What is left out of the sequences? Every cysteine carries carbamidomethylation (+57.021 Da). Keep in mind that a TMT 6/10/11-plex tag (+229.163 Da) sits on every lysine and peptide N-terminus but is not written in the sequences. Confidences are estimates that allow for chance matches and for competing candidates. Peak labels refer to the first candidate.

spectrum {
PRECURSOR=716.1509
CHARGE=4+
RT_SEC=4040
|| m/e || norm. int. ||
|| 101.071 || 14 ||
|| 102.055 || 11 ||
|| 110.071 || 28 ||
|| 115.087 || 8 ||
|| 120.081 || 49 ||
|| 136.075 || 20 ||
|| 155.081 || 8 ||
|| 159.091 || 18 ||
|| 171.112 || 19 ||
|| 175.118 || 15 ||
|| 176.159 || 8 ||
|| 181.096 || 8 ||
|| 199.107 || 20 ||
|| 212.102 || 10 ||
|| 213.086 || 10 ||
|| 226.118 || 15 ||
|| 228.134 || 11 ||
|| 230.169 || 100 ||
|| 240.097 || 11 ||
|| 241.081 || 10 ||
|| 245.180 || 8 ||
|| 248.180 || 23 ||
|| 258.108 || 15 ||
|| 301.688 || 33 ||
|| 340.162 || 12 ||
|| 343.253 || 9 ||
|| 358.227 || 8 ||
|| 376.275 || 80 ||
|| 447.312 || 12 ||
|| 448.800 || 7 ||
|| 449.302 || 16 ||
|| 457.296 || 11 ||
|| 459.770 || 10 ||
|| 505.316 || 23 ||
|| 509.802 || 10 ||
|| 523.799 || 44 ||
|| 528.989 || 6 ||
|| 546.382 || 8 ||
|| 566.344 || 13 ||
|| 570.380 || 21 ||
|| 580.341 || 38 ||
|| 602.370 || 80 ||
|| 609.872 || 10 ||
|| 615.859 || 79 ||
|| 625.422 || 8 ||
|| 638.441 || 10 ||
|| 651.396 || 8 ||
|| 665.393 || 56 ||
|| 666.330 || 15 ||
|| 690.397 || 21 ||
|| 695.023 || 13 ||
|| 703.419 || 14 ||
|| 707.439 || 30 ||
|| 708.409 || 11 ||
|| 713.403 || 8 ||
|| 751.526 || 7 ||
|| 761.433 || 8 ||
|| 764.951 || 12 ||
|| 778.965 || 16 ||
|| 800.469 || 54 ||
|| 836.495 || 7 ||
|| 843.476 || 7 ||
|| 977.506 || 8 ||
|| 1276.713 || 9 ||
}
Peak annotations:
* 376.275 = y1+
* 505.316 = y2+
* 602.370 = y3+
* 301.688 = y3++
* 703.419 = y4+
* 800.469 = y5+
* 358.227 = b1+
* 457.296 = b2+
* 570.380 = b3+
* 707.439 = b4+
* 459.770 = b6++
* 523.799 = b7++
* 580.341 = b8++
* 615.859 = b9++
* 665.393 = b10++
* 843.476 = b13++
* 171.112 = int(AV)
* 181.096 = int(TP-H2O)
* 199.107 = int(TP)
* 212.102 = int(PN)
* 228.134 = int(VQ)
* 240.097 = int(QE-H2O)
* 258.108 = int(QE)
* 340.162 = int(PNQ)
* 101.071 = Q immonium
* 102.055 = E immonium
* 110.071 = H immonium
* 120.081 = F immonium
* 230.169 = cleaved tag
Peptide candidates:
  QVIHPNQIAVVQEQFTPTPEK - very high
Molecular formula: C124[13C]8H211N31[15N]2O37; Precursor mass error: -3.8 ppm; Explained intensity: 69%; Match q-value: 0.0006; Residues the ladder does not order: P5-N6, V11-E13, Q14-T16

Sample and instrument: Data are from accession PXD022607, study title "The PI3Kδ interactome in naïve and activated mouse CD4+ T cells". The sample was prepared from Mus musculus. Recorded for this sample: material: CD4+ T cell blasts; extract: streptavidin affinity purification; mixed: p110δ-AviTag vs control pull-down, unstimulated vs TCR-stimulated. Digestion protease: trypsin. The mass spectrometer used was Q Exactive Plus, with HCD as the fragmentation method.